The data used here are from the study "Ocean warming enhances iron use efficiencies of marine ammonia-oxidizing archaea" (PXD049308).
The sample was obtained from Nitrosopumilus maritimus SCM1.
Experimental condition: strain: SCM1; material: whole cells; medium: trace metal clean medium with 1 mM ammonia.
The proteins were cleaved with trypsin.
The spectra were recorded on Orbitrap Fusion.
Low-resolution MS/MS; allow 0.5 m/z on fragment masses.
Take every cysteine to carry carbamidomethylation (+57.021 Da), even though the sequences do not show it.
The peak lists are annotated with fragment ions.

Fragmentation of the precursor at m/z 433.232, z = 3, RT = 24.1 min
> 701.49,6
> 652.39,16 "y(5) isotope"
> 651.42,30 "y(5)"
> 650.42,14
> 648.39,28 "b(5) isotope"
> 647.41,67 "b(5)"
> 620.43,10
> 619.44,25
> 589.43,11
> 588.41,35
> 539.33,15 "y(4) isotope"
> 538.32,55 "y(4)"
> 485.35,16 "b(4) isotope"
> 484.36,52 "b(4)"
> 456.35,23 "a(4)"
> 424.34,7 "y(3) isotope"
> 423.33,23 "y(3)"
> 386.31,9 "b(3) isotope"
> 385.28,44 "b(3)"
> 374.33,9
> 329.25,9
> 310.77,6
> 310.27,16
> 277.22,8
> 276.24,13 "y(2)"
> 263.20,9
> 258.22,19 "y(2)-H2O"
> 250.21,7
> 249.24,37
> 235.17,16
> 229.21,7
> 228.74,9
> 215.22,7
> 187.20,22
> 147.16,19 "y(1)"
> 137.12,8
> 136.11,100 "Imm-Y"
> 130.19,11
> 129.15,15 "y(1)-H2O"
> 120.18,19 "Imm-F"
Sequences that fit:
1) IRDVYIDFEK (prob. 99%)
Theoretical neutral mass: 1296.6714 Da
Explained intensity: 67%
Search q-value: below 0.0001
Source protein: Probable deoxyhypusine synthase 2 (Nmar_0928, A9A2B3)
Location: 124-133
Organism: Nitrosopumilus maritimus